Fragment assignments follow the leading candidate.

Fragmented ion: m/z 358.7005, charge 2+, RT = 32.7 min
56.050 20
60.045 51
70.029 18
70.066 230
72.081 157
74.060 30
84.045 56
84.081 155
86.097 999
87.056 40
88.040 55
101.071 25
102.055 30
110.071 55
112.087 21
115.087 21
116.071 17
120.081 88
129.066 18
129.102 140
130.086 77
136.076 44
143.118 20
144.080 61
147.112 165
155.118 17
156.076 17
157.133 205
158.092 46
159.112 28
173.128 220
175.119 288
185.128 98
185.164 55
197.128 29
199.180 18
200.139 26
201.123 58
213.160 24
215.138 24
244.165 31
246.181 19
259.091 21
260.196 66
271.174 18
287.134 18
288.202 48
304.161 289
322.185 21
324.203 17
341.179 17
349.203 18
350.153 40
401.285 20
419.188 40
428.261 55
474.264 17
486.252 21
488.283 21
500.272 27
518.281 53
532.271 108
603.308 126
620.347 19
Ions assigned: {"147.112": "y1 +K", "246.181": "y2 +V", "532.271": "y5 +DNG", "603.308": "y6 +A", "185.128": "b2 +LA", "129.102": "y1-H2O", "130.086": "y1-NH3", "157.133": "a2", "72.081": "immonium V", "84.081": "immonium K-NH3", "86.097": "immonium L/I", "87.056": "immonium N", "88.040": "immonium D"}
Candidates, best first:
  LADNGVK: fairly confident, 85%
Elemental formula: C30H53N9O11; Calculated mass: 715.3865 Da; Error: -0.0 ppm; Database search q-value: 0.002; Protein match: NACHT, LRR and PYD domains-containing protein 14 (Nlrp14, Q6B966); Position in protein: 813-819; Taxon: Mus musculus; Stretches of unproven order: D3-G5

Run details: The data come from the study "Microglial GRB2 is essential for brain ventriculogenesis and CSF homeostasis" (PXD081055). Species: Mus musculus. Experimental condition: material: whole brain; genotype: microglia-specific Grb2 knockout (Cx3cr1-Cre Grb2 fl/fl); health: hydrocephalus. For digestion, trypsin was used. The instrument in this experiment was Q Exactive Plus; ions were fragmented by HCD.